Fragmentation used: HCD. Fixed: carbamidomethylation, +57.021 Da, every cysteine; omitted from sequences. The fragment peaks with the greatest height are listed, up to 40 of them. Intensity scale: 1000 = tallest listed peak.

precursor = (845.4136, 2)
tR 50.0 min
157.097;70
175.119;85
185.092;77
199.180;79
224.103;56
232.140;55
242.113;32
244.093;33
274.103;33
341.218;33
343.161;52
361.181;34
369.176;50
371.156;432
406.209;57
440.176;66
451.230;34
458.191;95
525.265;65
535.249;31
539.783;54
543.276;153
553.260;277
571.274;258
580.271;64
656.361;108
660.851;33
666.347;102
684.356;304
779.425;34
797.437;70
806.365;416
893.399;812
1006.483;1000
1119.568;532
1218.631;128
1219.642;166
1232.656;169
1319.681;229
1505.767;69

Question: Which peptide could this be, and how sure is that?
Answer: PSGESLIISPEEFER (fairly confident)

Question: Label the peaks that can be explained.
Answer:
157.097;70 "a2"
175.119;85 "y1"
185.092;77 "b2"
199.180;79 "unknown"
224.103;56 "b3-H2O"
232.140;55 "unknown"
242.113;32 "b3"
244.093;33 "unknown"
274.103;33 "internal SGE"
341.218;33 "unknown"
343.161;52 "a4"
361.181;34 "unknown"
369.176;50 "unknown"
371.156;432 "b4"
406.209;57 "unknown"
440.176;66 "b5-H2O"
451.230;34 "y3"
458.191;95 "b5"
525.265;65 "unknown"
535.249;31 "unknown"
539.783;54 "unknown"
543.276;153 "a6"
553.260;277 "b6-H2O"
571.274;258 "b6"
580.271;64 "y4"
656.361;108 "a7"
660.851;33 "unknown"
666.347;102 "b7-H2O"
684.356;304 "b7"
779.425;34 "b8-H2O"
797.437;70 "b8"
806.365;416 "y6"
893.399;812 "y7"
1006.483;1000 "y8"
1119.568;532 "y9"
1218.631;128 "unknown"
1219.642;166 "unknown"
1232.656;169 "y10"
1319.681;229 "y11"
1505.767;69 "unknown"

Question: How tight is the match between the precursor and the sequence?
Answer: Theory gives m/z 845.4201; the error is then -7.7 ppm.